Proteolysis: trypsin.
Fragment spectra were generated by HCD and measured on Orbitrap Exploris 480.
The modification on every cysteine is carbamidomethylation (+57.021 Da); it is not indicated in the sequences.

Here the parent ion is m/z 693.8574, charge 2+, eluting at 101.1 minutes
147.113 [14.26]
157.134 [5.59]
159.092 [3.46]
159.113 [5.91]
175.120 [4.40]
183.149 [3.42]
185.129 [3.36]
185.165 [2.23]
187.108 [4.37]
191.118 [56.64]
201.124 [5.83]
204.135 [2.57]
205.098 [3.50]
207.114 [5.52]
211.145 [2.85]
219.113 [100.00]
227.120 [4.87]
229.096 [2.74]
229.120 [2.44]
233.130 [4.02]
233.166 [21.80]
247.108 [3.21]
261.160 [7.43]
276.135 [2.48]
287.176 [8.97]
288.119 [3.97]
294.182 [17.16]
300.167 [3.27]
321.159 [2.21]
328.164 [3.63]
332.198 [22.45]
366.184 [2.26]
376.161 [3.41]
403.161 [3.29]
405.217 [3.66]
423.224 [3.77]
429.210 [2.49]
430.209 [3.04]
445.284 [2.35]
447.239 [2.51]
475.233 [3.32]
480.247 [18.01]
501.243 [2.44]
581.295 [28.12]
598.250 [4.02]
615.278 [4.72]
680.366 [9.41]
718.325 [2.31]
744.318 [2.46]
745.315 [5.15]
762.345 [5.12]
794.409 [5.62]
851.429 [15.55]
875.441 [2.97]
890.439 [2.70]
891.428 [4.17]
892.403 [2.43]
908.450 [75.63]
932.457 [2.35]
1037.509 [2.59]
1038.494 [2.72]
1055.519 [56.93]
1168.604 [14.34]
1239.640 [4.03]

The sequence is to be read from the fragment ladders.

For precursor m/z 693.8574 and charge 2+: neutral mass 1385.700 Da.

In the y series, reading runs from the C-terminus and begins at water plus a proton (19.018):
y1 147.113: +128.095 = K
y2 294.182: +147.069 = F
y3 423.224: +129.042 = E
y4 480.247: +57.023 = G
y5 581.295: +101.048 = T
y6 680.366: +99.071 = V
y7 794.409: +114.043 = N
y8 851.429: +57.020 = G
y9 908.450: +57.021 = G
y10 1055.519: +147.069 = F
y11 1168.604: +113.085 = L/I
y12 1239.640: +71.036 = A
Step from the final y ion to the whole peptide (MH+): 147.07 = F

From the N-terminus, the b series, with one proton (1.007) as its origin:
b2 219.113: +218.106 = a gap that could be A + F
b3 332.198: +113.085 = L/I

Peptide match FALFGGNVTGEFK; calc. mass 1385.698 Da. The ladders do not distinguish L from I.

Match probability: 99%
Annotation: [(147.113, "y1"), (157.134, "int. AL-28"), (185.129, "int. AL"), (191.118, "a2"), (201.124, "int. VT"), (205.098, "int. FG"), (219.113, "b2"), (229.096, "int. GGN"), (233.166, "int. LF-28"), (261.160, "int. LF"), (288.119, "int. TGE"), (294.182, "y2"), (328.164, "int. GGNV"), (332.198, "b3"), (376.161, "int. FGGN"), (405.217, "y3-18"), (423.224, "y3"), (480.247, "y4"), (581.295, "y5"), (680.366, "y6"), (794.409, "y7"), (851.429, "y8"), (890.439, "b9-17"), (891.428, "y9-17"), (908.450, "y9"), (1037.509, "y10-18"), (1038.494, "y10-17"), (1055.519, "y10"), (1168.604, "y11"), (1239.640, "y12")]